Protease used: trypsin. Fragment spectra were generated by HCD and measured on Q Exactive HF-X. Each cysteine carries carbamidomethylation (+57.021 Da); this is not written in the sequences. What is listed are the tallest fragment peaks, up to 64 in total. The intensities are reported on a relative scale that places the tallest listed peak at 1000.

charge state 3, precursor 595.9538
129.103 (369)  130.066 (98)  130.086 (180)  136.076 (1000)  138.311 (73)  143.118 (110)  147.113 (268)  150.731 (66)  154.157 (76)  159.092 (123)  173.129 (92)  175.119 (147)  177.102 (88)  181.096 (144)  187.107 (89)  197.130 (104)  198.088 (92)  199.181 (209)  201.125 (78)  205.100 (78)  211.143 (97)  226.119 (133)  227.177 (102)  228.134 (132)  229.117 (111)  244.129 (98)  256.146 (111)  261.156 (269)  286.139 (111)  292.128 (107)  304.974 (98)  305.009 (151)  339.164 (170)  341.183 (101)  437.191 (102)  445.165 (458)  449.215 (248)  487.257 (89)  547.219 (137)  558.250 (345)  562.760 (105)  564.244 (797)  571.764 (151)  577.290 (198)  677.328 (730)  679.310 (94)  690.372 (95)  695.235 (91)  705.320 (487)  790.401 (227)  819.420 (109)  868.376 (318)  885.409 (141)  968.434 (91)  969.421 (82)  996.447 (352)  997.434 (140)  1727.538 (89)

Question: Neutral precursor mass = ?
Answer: 1784.840 Da; that is (m/z − 1.00728) times 3.

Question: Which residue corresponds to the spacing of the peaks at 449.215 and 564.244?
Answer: Spacing 115.029 -> asparagine (N) with deamidation, residue mass 115.027.

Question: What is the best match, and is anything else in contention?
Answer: CFHIFYQILN[+0.9840]GMNK 0.99

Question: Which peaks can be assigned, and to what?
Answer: 136.076 immonium Y; 564.244 y5; 677.328 y6; 705.320 b5; 445.165 b3; 129.103 y1-H2O; 996.447 b7; 558.250 b4; 868.376 b6; 261.156 y2; 147.113 y1; 449.215 y4; 790.401 y7; 199.181 int(IL-CO); 130.086 y1-NH3; 339.164 y6^2; 547.219 y5-NH3; 229.117 int(LN[+0.9840]); 286.139 int(LN[+0.9840]G); 292.128 int(YQ); 227.177 int(IL); 244.129 y2-NH3; 201.125 int(LN[+0.9840]-CO)

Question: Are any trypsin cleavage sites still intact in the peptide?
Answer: The peptide contains none.

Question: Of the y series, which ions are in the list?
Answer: y1, y2, y4, y5, y6 and y7.

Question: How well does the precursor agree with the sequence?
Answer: A theoretical m/z of 595.9532 puts the error at +1.0 ppm.

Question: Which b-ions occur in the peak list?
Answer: b3, b4, b5, b6 and b7.